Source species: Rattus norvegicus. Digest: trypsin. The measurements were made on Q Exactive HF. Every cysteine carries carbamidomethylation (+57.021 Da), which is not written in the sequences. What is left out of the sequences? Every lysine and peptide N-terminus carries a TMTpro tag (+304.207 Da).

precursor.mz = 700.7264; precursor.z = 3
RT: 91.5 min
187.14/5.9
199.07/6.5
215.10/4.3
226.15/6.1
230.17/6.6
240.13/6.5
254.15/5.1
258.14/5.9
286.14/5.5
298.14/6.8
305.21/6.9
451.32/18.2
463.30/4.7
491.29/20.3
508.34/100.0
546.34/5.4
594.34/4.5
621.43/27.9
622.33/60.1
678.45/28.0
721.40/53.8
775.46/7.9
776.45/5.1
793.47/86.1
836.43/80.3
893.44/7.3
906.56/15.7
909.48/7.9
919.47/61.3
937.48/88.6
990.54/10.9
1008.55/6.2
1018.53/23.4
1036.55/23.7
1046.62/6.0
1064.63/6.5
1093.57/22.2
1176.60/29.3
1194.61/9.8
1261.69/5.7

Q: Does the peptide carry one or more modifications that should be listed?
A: Yes, deamidation on N10.

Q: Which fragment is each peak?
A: 451.32 -> y1 +K | 508.34 -> y2 +G | 621.43 -> y3 +L | 678.45 -> y4 +G | 793.47 -> y5 +N[Deamidated] | 906.56 -> y6 +L | 1064.63 -> y8 +GT | 491.29 -> b1 +W | 622.33 -> b2 +M | 721.40 -> b3 +V | 836.43 -> b4 +D | 937.48 -> b5 +T | 1036.55 -> b6 +V | 1093.57 -> b7 +G | 1194.61 -> b8 +T | 776.45 -> y5-NH3 | 1046.62 -> y8-H2O | 919.47 -> b5-H2O | 1018.53 -> b6-H2O | 1176.60 -> b8-H2O | 463.30 -> a1 | 594.34 -> a2 | 909.48 -> a5 | 1008.55 -> a6 | 215.10 -> internal VD | 240.13 -> internal TVG-H2O | 258.14 -> internal TVG | 286.14 -> internal LN[Deamidated]G | 305.21 -> whole tag

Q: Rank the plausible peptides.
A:
* WMVDTVGTLN[Deamidated]GLGK (confident, 99%)